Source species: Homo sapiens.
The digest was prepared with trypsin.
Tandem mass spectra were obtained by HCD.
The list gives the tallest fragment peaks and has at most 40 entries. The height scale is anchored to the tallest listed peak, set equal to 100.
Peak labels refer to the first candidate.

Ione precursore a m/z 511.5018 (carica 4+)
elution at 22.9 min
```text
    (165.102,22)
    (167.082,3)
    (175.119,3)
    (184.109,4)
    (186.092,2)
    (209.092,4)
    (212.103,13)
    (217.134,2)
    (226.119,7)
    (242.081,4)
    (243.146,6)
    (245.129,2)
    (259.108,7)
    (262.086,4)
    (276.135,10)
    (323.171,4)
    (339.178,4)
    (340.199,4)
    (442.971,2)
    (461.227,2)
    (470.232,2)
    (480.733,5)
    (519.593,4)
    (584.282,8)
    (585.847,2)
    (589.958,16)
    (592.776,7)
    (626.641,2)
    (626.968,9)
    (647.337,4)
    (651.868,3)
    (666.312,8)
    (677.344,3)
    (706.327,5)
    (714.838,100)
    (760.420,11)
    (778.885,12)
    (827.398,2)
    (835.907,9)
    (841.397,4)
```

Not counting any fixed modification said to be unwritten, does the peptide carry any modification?
Yes, specifically methylation on R12 and carbamidomethylation on C13.

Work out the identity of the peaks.
165.102 (y3-H2O++); 175.119 (y1+); 184.109 (internal PN-CO); 212.103 (internal PN); 217.134 (internal PF-CO); 226.119 (internal QP); 243.146 (internal NK); 245.129 (internal PF); 259.108 (b2-NH3+); 276.135 (b2+); 339.178 (y5++); 340.199 (internal PNK); 519.593 (y12+++); 592.776 (y9++); 666.312 (y10++); 706.327 (y11-NH3++); 714.838 (y11++); 778.885 (y12++); 827.398 (y13-NH3++); 835.907 (y13++)

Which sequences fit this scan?
1. FQPNKPFYTQDR[Methyl]C[Carbamidomethyl]ATR [firm, 98%]

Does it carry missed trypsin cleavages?
It has none.

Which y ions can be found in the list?
y1, y5, y9, y10, y11, y12 and y13.